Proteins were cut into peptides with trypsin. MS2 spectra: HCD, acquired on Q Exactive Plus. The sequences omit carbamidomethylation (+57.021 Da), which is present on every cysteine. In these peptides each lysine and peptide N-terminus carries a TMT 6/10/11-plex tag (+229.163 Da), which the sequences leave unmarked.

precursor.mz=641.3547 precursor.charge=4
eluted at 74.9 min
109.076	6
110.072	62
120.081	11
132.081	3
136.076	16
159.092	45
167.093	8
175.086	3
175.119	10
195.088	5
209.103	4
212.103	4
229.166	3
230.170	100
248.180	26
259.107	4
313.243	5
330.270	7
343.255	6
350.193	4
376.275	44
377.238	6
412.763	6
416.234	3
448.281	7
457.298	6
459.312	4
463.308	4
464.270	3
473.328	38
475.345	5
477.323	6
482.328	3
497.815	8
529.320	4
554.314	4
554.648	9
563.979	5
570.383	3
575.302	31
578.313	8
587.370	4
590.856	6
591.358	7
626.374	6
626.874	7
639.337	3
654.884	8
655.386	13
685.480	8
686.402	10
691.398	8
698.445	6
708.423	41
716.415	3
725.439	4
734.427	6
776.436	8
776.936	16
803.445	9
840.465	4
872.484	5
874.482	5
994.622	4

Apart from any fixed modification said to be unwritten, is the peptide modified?
Yes. Reportable: deamidation on Q5.

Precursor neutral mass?
M = (m/z − 1.00728) × 4 = 2561.390 Da.

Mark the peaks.
mz,ion
376.28,y1 +K
473.33,y2 +P
587.37,y3 +N
716.42,y4 +E
803.45,y5 +S
874.48,y6 +A
412.76,b5++
448.28,b6++ +A
994.62,b7 +V
497.82,b7++
590.86,b8++ +W
626.37,b9++ +A
654.88,b10++ +G
776.44,b12++ +WG
482.33,b2-NH3
110.07,immonium H
159.09,immonium W
230.17,whole tag
591.36,b8++ iso1
626.87,b9++ iso1

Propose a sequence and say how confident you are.
RIPVQ(+0.98)AVWAGWGHASENPK
ID confidence: strong

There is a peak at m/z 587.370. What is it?
m/z 587.370 is due to y3, that is, the last 3 residues (NPK), charge 1+.

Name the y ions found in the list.
y1, y2, y3, y4, y5 and y6.

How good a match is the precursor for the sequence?
Expected m/z 641.3550; deviation -0.5 ppm.